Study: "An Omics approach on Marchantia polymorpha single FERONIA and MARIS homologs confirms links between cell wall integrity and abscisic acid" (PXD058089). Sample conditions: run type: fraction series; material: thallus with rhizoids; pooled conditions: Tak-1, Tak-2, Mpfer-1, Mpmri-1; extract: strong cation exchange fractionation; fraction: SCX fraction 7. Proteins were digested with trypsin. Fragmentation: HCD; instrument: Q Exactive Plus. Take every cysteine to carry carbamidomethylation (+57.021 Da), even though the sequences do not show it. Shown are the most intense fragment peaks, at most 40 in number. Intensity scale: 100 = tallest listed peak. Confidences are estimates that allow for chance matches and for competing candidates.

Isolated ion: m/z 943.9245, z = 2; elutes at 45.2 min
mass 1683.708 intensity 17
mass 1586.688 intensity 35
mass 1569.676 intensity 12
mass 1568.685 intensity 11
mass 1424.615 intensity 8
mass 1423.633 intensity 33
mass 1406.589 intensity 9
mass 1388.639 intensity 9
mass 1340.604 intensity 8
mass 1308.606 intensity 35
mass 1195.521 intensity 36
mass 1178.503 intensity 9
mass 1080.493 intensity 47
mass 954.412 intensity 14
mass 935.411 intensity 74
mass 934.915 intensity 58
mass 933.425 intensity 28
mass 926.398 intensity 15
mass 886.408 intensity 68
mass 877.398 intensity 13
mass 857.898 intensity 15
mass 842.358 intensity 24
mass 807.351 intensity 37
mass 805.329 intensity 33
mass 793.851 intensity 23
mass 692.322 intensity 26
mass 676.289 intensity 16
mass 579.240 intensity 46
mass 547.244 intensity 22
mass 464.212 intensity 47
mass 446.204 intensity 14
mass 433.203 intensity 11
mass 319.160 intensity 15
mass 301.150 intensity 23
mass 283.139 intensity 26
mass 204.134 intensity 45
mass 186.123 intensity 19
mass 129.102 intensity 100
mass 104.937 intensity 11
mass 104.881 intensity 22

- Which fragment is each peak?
  204.134 -> y2+ | 319.160 -> y3+ | 433.203 -> y4+ | 547.244 -> y5+ | 676.289 -> y6+ | 805.329 -> y7+ | 933.425 -> y8+ | 1080.493 -> y9+ | 1195.521 -> y10+ | 1308.606 -> y11+ | 1423.633 -> y12+ | 1586.688 -> y13+ | 793.851 -> y13++ | 857.898 -> y14++ | 886.408 -> y15++ | 301.150 -> b3+ | 464.212 -> b4+ | 579.240 -> b5+ | 692.322 -> b6+ | 807.351 -> b7+ | 954.412 -> b8+ | 1340.604 -> b11+ | 1568.685 -> b13+ | 1683.708 -> b14+ | 842.358 -> b14++ | 129.102 -> y1-H2O+ | 186.123 -> y2-H2O+ | 1178.503 -> y10-NH3+ | 1569.676 -> y13-NH3+ | 877.398 -> y15-H2O++ | 283.139 -> b3-H2O+ | 446.204 -> b4-H2O+ | 934.915 -> p-H2O++ | 935.411 -> p-NH3++

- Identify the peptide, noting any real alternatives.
  DGKYDLDFKEENNDGK [confident, 99%]

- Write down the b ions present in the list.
  b3, b4, b5, b6, b7, b8, b11, b13 and b14.